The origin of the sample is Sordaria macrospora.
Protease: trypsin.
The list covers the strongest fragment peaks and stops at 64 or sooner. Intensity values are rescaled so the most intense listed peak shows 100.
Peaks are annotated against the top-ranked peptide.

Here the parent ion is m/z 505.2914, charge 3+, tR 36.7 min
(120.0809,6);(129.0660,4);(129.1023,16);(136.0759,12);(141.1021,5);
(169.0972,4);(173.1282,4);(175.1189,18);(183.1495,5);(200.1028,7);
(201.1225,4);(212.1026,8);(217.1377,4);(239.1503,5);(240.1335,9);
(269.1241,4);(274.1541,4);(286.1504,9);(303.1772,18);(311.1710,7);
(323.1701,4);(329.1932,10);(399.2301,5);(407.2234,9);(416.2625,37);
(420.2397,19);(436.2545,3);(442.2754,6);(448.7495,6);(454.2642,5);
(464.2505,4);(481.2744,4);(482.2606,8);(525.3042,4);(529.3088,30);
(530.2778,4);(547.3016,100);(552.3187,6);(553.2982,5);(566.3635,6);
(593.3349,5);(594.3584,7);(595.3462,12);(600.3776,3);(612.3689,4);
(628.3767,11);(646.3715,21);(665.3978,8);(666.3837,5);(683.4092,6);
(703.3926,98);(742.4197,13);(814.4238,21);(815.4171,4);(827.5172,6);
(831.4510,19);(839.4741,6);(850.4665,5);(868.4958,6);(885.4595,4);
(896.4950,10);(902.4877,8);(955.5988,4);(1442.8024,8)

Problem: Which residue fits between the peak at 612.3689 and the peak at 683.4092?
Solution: The gap amounts to 71.0403; the matching residue is alanine (A) at residue mass 71.0371.

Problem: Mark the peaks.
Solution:
175.1189,y_1
303.1772,y_2
416.2625,y_3
547.3016,y_4
274.1541,y_4++
646.3715,y_5
703.3926,y_6
831.4510,y_7
902.4877,y_8
612.3689,b_5
683.4092,b_6
868.4958,b_8
286.1504,y_2-NH3
530.2778,y_4-NH3
814.4238,y_7-NH3
885.4595,y_8-NH3
239.1503,b_2-H2O
240.1335,b_2-NH3
120.0809,b_2-H2O++
481.2744,b_4-H2O
482.2606,b_4-NH3
594.3584,b_5-H2O
595.3462,b_5-NH3
665.3978,b_6-H2O
666.3837,b_6-NH3
200.1028,int. AQ

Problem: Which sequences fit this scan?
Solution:
1. QKELLAQGVMIQR (0.99)
Likely interfering peptide: LGPNVSIGPR, charge 2, m/z 505.29; its peaks: y_3 329.1932, y_4 442.2754, y_5 529.3088, y_6 628.3767, y_7 742.4197, y_8 839.4741, y_9 896.4950